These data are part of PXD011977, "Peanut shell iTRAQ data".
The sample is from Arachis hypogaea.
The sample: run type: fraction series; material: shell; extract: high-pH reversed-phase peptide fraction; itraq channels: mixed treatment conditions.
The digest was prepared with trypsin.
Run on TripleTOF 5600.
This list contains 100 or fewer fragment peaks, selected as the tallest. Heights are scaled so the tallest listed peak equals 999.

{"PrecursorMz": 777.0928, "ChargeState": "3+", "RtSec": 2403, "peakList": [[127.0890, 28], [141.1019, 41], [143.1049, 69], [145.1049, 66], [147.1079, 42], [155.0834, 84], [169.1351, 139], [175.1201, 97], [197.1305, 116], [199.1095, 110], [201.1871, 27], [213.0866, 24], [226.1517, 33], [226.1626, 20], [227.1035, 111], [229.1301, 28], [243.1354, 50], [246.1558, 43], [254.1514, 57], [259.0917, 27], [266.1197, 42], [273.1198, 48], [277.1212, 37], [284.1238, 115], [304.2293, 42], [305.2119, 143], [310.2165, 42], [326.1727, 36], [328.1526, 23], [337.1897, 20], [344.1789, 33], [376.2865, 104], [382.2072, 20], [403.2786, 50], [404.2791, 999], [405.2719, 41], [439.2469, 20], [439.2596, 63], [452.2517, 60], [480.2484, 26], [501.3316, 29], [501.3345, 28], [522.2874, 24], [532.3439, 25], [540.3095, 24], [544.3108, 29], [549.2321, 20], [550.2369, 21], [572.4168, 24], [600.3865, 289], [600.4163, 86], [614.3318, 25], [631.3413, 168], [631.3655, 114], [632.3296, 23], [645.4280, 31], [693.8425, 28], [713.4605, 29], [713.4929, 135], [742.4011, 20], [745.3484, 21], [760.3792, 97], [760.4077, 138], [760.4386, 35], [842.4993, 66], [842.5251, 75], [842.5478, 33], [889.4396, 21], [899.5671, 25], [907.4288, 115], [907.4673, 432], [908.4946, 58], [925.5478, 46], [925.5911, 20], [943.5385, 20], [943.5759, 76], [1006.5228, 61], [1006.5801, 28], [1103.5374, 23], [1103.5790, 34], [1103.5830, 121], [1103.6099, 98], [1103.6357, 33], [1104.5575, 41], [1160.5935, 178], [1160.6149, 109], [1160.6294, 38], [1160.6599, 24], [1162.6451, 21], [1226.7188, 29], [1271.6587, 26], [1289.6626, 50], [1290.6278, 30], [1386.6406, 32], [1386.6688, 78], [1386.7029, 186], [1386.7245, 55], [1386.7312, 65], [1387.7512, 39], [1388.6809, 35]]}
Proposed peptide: [iTRAQ8plex]-VPVLETPEGPVFESNAIAR (99%)
Mods: an iTRAQ 8-plex tag on the N-terminus | Theoretical neutral mass: 2328.2632 Da | Matched intensity: 57% | Bonds covered: 15 of 18 | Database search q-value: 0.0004 | Measured neutral mass: 2328.257 Da
Peak annotations:
169.1351 internal-PV-28
175.1201 y1
197.1305 internal-PV
199.1095 internal-TP
227.1035 internal-PE
229.1301 y2-17
243.1354 internal-LE
246.1558 y2
254.1514 internal-GPV
273.1198 internal-SNA
284.1238 internal-PEG
305.2119 tag ion
326.1727 internal-LET-18
328.1526 internal-ETP
344.1789 internal-LET
376.2865 a1
404.2791 b1
480.2484 internal-PEGPV
501.3345 b2
544.3108 y5
572.4168 a3
614.3318 y6-17
631.3413 y6
693.8425 y13^2
713.4929 b4
760.4077 y7
842.5251 b5
889.4396 y8-18
907.4673 y8
925.5478 b6-18
943.5759 b6
1006.5228 y9
1103.5830 y10
1160.6149 y11
1271.6587 y12-18
1289.6626 y12
1386.7029 y13